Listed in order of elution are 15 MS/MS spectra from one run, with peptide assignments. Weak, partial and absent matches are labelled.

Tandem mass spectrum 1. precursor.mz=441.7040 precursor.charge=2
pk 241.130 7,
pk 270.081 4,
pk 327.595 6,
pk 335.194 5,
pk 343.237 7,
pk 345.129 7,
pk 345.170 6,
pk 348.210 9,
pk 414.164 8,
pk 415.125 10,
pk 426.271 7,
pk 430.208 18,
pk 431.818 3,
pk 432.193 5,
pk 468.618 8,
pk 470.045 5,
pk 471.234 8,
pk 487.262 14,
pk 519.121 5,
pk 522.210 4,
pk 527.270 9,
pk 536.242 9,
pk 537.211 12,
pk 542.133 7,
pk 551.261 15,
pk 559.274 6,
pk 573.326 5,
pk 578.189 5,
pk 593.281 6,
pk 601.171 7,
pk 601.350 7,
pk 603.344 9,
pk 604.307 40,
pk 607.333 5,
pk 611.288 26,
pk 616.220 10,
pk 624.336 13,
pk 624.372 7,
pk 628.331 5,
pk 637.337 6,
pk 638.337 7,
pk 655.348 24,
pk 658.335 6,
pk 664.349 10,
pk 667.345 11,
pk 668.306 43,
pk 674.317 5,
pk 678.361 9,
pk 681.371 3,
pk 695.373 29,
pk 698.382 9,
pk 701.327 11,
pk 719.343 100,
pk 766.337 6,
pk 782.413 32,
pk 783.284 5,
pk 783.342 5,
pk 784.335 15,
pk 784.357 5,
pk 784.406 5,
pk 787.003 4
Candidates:
1. VDGGM[Oxidation]M[Oxidation]LK (fairly confident, 90%)
Ion assignments: y5 at 611.288; y6 at 668.306; y7-CH4SO at 719.343; y7 at 783.342

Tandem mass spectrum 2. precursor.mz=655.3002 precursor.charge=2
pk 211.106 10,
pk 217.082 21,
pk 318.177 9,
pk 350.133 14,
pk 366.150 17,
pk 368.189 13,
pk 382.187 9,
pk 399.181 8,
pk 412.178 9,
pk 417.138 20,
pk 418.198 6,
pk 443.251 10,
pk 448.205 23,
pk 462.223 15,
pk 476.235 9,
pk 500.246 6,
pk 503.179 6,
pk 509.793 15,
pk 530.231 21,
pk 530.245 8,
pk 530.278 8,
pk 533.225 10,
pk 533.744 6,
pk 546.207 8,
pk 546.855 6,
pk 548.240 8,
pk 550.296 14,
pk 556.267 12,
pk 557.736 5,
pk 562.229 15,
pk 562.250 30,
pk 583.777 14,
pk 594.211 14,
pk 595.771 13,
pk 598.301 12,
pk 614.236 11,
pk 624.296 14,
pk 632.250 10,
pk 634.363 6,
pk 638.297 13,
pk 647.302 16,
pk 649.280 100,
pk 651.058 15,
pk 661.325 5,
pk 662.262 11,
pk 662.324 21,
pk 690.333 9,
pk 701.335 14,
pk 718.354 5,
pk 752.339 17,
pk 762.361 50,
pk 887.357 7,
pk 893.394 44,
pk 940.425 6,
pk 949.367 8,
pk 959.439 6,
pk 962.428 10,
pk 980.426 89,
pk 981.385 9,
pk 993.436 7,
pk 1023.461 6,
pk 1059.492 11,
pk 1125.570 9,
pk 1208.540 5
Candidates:
1. TDLSMISDENGK (confident, 99%)
Ion assignments: b2 at 217.082; y3 at 318.177; b4-H2O at 399.181; b5-H2O at 530.231; b5 at 548.240; y5 at 562.250; y11-H2O++ at 595.771; y6-NH3 at 632.250; y6 at 649.280; b6 at 661.325; y7 at 762.361; y8 at 893.394; y9-H2O at 962.428; y9 at 980.426; y11 at 1208.540

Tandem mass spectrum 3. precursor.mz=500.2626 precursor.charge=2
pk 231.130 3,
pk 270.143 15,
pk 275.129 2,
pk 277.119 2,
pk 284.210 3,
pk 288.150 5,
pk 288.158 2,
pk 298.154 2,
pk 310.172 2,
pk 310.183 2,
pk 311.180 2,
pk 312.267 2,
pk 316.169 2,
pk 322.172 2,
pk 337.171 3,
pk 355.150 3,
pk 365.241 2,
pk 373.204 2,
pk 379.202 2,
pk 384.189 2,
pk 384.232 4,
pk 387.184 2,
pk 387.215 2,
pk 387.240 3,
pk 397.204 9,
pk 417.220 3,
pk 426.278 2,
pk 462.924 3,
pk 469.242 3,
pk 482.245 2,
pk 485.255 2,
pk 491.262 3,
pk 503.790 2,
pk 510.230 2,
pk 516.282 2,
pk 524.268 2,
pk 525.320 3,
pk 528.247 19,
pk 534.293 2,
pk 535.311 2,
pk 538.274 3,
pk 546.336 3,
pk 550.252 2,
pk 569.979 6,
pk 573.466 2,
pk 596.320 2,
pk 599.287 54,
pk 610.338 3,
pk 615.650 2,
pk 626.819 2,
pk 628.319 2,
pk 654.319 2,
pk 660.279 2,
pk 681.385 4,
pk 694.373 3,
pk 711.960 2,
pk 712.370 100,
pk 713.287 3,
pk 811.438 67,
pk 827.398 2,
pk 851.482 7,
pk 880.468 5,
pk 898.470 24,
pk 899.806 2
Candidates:
1. TSVLAMSYK (confident, 99%)
Ion assignments: b3-H2O at 270.143; b3 at 288.158; y2 at 310.172; internal LAM at 316.169; y3-H2O at 379.202; y3 at 397.204; precursor-H2O++ at 491.262; y4 at 528.247; y5 at 599.287; y6 at 712.370; y7 at 811.438; y8-H2O at 880.468; y8 at 898.470

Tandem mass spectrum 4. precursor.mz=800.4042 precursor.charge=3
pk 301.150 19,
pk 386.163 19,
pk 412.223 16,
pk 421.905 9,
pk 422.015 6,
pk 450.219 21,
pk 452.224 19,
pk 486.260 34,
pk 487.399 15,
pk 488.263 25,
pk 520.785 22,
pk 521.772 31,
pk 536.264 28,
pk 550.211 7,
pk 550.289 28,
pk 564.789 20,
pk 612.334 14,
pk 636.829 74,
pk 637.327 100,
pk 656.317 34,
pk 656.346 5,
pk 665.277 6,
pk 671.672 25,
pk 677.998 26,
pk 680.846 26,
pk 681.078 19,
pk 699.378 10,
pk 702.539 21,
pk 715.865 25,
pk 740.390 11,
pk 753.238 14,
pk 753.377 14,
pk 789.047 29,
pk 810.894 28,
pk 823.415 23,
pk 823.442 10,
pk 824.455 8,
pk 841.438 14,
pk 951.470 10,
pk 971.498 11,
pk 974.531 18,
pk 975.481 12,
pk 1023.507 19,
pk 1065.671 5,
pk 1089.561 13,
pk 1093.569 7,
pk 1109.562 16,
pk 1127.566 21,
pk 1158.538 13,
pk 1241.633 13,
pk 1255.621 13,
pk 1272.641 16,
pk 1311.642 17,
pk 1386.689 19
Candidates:
1. TPSVVQQTQASPSNPNTVLSDTK (fairly confident, 90%)
Ion assignments: internal TQA at 301.150; y4 at 450.219; y10-NH3++ at 536.264; b6 at 612.334; y12++ at 636.829; y12++ iso1 at 637.327; y14++ at 715.865; b7 at 740.390; b8-H2O at 823.442; b8 at 841.438; b9-H2O at 951.470; y9 at 974.531; b10-NH3 at 1023.507; b11-H2O at 1109.562; b11 at 1127.566; y12-NH3 at 1255.621; y12 at 1272.641; b13 at 1311.642

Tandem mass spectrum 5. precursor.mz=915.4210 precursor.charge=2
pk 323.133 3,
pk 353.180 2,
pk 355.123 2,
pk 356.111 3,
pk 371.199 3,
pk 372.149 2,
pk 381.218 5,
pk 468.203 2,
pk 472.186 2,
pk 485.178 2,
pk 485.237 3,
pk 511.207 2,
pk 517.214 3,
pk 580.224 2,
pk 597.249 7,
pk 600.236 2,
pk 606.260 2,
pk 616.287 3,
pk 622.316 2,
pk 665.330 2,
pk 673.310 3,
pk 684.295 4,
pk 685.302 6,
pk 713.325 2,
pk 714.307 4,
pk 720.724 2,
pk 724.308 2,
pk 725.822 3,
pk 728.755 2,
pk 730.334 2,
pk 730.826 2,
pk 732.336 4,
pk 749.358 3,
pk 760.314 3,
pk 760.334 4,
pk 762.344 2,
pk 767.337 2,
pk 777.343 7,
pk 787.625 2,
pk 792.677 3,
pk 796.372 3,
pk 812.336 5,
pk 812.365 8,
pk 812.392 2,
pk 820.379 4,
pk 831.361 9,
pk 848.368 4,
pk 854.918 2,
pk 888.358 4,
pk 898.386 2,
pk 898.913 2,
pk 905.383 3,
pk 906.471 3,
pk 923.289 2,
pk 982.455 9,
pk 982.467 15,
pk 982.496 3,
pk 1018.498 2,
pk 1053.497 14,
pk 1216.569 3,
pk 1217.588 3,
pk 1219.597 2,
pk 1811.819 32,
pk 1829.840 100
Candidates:
1. QLENEYAGIQGDMAYK (confident, 99%)
Ion assignments: b3-H2O at 353.180; b3 at 371.199; y3 at 381.218; b4-NH3 at 468.203; b4 at 485.237; b5-NH3 at 597.249; y12++ at 673.310; y6 at 684.295; y13++ at 730.334; b6-NH3 at 760.314; b6 at 777.343; y7 at 812.365; b7-NH3 at 831.361; b7 at 848.368; b8-NH3 at 888.358; b8 at 905.383; y9 at 982.467; b9 at 1018.498; y10 at 1053.497; y11 at 1216.569; precursor at 1829.840

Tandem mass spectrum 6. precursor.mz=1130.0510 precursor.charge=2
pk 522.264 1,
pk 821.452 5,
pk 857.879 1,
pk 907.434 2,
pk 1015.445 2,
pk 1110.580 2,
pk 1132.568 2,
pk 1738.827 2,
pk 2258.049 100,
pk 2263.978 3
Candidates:
1. STYGINGNVDQSTTPYITATR (tentative, 60%)
Ion assignments: b5 at 522.264; y7 at 821.452; y10 at 1110.580

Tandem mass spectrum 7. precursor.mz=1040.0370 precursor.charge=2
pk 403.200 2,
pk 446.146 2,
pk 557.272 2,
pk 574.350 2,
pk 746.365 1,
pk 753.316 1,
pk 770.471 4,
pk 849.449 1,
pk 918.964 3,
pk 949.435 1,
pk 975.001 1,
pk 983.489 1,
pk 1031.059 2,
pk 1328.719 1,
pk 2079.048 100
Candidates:
1. MIHGPGC[Carbamidomethyl]PVC[Carbamidomethyl]VTPVSLINK (fairly confident, 90%)
Ion assignments: y5 at 574.350; b7 at 753.316; y7 at 770.471; y16++ at 849.449; b9 at 949.435; precursor at 2079.048

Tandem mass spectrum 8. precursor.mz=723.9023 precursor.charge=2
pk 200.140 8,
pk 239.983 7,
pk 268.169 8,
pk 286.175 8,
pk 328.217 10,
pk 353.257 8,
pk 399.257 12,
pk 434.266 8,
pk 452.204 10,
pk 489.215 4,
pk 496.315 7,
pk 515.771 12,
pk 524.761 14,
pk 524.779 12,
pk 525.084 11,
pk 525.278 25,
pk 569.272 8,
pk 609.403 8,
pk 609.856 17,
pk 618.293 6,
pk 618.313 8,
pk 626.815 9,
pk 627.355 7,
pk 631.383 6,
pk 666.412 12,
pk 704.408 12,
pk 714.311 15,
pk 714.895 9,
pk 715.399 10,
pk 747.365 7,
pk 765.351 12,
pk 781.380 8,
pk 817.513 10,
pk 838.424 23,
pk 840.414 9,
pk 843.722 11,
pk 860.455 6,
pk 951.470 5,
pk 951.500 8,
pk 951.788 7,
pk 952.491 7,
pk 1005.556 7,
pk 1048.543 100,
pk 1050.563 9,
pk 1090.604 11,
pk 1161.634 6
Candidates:
1. IATIPIGYADGISR (fairly confident, 90%)
Ion assignments: b3-H2O at 268.169; b3 at 286.175; b4 at 399.257; b5 at 496.315; y10-H2O++ at 515.771; y10++ at 524.779; b6 at 609.403; y6 at 618.313; b7 at 666.412; precursor-H2O++ at 714.895; precursor-NH3++ at 715.399; y7 at 781.380; y9 at 951.500; y10 at 1048.543; y11 at 1161.634

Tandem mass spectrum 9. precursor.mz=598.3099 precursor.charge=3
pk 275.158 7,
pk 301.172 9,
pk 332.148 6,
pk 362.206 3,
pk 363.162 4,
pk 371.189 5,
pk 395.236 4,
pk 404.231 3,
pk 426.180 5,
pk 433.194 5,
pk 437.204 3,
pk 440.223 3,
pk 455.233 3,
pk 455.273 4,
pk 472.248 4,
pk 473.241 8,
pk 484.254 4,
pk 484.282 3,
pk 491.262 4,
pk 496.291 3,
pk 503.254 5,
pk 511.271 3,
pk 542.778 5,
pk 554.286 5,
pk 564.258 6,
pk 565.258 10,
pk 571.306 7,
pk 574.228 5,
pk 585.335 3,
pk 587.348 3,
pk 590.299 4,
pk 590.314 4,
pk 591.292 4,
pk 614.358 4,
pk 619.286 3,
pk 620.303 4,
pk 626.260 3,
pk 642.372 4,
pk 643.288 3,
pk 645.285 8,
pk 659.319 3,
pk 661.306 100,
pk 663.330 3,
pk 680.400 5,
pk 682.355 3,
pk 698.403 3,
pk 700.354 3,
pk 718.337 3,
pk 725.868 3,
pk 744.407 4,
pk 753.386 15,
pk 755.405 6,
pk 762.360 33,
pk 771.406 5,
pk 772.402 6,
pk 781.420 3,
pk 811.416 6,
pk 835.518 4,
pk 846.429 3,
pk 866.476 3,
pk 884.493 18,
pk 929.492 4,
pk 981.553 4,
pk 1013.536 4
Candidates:
1. IWTIGAEIFTPC[Carbamidomethyl]AASR (fairly confident, 90%)
Ion assignments: internal IFT at 362.206; y4 at 404.231; b4-H2O at 496.291; y5 at 564.258; y6 at 661.306; y7 at 762.360; b7 at 771.406; b8-H2O at 866.476; b8 at 884.493

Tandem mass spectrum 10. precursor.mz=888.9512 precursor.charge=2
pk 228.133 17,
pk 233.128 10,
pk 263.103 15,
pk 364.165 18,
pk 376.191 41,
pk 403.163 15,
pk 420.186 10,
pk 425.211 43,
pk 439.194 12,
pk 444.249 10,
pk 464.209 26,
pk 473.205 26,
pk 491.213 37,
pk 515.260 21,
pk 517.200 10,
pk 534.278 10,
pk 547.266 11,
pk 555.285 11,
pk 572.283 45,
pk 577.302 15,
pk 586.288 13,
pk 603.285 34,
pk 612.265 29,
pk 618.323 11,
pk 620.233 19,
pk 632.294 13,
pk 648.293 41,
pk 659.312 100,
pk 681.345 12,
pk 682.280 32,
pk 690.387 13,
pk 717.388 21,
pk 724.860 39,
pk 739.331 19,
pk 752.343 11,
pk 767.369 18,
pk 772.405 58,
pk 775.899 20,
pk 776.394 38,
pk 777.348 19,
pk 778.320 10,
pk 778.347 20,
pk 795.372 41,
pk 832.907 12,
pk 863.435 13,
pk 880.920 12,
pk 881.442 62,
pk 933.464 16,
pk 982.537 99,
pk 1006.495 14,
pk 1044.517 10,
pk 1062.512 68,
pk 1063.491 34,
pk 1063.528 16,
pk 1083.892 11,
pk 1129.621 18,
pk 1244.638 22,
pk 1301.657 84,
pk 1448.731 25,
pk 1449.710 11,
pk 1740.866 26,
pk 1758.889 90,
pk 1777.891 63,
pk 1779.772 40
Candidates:
1. LNTFGDFPLLSFYSR (confident, 99%)
Ion assignments: b2 at 228.133; internal NTFG at 420.186; y3 at 425.211; b5-H2O at 515.260; y4 at 572.283; b6 at 648.293; y5 at 659.312; y12++ at 724.860; a7 at 767.369; y6 at 772.405; b7-H2O at 777.348; b7-NH3 at 778.347; b7 at 795.372; y8 at 982.537; y9 at 1129.621; y10 at 1244.638; y11 at 1301.657; y12 at 1448.731
Probable second peptide in the scan: EVFDLIEQDIIEGMK (2+, m/z 889.95): b4 at 491.213; y5 at 577.302; y6 at 690.387; y9 at 1062.512

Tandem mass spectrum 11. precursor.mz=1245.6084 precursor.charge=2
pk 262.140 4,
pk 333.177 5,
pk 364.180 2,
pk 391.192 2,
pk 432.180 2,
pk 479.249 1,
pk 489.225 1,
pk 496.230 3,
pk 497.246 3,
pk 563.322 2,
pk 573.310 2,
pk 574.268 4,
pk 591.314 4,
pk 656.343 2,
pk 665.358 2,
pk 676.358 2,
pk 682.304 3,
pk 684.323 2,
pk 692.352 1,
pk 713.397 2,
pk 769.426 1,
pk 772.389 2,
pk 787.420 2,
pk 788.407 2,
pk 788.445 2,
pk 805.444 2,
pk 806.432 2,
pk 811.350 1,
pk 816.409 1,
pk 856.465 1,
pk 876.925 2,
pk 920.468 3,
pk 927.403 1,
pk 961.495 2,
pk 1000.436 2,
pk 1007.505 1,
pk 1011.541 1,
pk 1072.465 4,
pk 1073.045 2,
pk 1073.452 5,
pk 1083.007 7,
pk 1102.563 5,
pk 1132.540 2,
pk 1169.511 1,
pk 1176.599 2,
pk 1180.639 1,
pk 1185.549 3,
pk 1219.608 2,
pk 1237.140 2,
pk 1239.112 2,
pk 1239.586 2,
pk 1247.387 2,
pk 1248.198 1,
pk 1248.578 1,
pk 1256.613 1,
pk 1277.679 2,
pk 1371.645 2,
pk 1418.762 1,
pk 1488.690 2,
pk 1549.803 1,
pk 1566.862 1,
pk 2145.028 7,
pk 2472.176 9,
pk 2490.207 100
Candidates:
1. NLVYTTIDSLNAIFNEGEYADK (confident, 99%)
Ion assignments: y2 at 262.140; y3 at 333.177; a5 at 563.322; b5-H2O at 573.310; b5 at 591.314; y6 at 682.304; b6 at 692.352; b7-NH3 at 788.407; b7 at 805.444; y7 at 811.350; b8 at 920.468; b9 at 1007.505; y9 at 1072.465; b10-H2O at 1102.563; y10 at 1185.549; b13 at 1418.762; precursor at 2490.207

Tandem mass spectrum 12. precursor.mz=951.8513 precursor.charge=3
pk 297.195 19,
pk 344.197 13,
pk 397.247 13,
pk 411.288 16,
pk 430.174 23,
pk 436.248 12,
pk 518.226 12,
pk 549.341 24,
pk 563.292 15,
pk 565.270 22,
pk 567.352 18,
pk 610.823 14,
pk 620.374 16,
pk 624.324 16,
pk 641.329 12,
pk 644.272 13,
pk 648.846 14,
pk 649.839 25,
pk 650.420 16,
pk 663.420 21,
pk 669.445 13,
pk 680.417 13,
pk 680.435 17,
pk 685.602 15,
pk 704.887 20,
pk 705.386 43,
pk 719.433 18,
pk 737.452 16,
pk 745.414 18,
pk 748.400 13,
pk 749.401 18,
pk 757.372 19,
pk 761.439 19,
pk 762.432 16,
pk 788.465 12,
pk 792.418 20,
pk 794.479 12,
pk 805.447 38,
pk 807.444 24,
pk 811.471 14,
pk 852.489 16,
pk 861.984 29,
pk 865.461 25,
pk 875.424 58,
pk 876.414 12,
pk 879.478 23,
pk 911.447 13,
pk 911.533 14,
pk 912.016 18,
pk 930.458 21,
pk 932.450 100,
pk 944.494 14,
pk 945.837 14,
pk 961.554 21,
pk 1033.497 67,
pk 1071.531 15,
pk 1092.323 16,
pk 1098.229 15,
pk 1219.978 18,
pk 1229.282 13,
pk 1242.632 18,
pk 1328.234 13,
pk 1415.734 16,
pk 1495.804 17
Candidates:
1. TVPVGILGTAEDATLGLIVTGPNVESAMK (fairly confident, 90%)
Ion assignments: b4 at 397.247; b5-H2O at 436.248; b6-H2O at 549.341; y5 at 565.270; b6 at 567.352; b7 at 680.435; b8-H2O at 719.433; b8 at 737.452; y8 at 875.424; y9 at 932.450; precursor-H2O+++ at 945.837; y10 at 1033.497; y14 at 1415.734; b16 at 1495.804

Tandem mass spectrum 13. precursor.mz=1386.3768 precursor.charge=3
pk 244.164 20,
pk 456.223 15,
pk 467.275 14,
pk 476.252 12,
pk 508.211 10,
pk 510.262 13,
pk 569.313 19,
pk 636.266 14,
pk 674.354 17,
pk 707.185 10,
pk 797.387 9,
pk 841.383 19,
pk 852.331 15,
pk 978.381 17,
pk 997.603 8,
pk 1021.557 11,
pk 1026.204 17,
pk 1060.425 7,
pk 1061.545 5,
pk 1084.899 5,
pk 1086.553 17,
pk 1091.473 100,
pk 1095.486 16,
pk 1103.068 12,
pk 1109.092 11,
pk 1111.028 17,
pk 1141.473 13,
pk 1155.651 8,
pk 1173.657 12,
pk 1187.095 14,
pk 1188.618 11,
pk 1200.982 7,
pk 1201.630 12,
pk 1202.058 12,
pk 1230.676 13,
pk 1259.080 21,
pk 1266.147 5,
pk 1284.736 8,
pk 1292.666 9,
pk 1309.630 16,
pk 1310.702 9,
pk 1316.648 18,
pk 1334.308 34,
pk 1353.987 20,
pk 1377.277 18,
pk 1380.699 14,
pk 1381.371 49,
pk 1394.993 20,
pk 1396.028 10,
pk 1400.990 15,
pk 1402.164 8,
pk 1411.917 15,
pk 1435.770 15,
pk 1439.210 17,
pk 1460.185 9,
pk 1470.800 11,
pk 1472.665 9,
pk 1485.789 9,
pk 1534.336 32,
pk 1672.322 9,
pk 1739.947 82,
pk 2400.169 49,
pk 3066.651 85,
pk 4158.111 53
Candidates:
1. ASYGEAGNNNIPVGQQTQIFQSIPTAWINGVTSVWAIPK (fairly confident, 90%)
Ion assignments: y2 at 244.164; internal NNNI at 456.223; internal IFQS at 476.252; b5 at 508.211; b7 at 636.266; b10 at 978.381; b11 at 1091.473; y21-H2O++ at 1155.651; y12 at 1284.736; precursor-NH3+++ at 1380.699; y26++ at 1435.770; y13 at 1470.800; b15 at 1472.665; y16 at 1739.947; b23-H2O at 2400.169; y28 at 3066.651

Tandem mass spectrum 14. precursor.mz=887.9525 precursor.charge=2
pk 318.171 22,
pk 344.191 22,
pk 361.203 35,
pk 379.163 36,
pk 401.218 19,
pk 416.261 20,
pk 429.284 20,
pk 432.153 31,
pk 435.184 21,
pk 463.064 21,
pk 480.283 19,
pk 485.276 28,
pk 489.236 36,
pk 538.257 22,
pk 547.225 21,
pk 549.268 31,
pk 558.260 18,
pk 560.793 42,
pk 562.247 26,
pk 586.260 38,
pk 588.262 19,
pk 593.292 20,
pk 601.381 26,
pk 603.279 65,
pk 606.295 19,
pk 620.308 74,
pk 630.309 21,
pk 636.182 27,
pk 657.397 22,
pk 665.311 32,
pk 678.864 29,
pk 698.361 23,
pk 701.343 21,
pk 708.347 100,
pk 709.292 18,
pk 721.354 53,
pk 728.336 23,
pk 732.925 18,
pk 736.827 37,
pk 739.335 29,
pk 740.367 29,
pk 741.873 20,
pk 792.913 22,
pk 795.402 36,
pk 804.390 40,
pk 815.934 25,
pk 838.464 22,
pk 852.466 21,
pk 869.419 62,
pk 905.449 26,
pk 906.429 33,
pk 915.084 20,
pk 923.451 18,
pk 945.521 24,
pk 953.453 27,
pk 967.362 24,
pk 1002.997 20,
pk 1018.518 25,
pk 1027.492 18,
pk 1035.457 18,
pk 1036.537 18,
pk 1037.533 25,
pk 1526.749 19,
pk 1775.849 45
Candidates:
1. LGFEDLFTITNYQLT (fairly confident, 90%)
Ion assignments: y3 at 361.203; b5 at 562.247; y5-H2O at 620.308; y6-H2O at 721.354; b7-H2O at 804.390; b8-H2O at 905.449; b8 at 923.451; b9-H2O at 1018.518; b9 at 1036.537

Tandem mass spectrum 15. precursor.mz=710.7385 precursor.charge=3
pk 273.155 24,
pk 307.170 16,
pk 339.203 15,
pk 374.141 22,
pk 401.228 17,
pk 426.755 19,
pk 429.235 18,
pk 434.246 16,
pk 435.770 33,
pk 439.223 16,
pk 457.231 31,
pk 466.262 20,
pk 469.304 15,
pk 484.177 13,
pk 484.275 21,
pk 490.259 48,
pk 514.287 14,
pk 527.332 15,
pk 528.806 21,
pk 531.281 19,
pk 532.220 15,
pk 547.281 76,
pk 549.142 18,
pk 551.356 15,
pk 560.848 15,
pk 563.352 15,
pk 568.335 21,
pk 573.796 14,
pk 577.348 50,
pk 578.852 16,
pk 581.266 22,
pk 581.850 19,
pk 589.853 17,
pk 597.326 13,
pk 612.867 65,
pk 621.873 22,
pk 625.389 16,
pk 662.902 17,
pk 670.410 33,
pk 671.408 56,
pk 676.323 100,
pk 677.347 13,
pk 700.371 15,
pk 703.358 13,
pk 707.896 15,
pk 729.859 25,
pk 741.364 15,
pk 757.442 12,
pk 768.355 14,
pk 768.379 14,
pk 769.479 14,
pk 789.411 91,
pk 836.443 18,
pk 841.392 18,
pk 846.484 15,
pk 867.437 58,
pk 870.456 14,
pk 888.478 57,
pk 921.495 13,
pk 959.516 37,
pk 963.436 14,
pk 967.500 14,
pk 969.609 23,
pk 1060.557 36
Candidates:
1. SIDKILSLVTTAVIEGLSDR (confident, 99%)
Ion assignments: b8-H2O++ at 426.755; b8++ at 435.770; y4 at 490.259; y5 at 547.281; b11-H2O++ at 577.348; b12-H2O++ at 612.867; b12++ at 621.873; b13-NH3++ at 662.902; b6 at 670.410; b13++ at 671.408; y6 at 676.323; b7 at 757.442; y7 at 789.411; y8-H2O at 870.456; y8 at 888.478; y9 at 959.516; b9 at 969.609; y10 at 1060.557

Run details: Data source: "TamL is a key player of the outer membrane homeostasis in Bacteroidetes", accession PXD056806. Species of origin: Flavobacterium johnsoniae. Experimental condition: medium: CYE medium. Digestion: trypsin. Measurements were performed with timsTOF Pro as the instrument.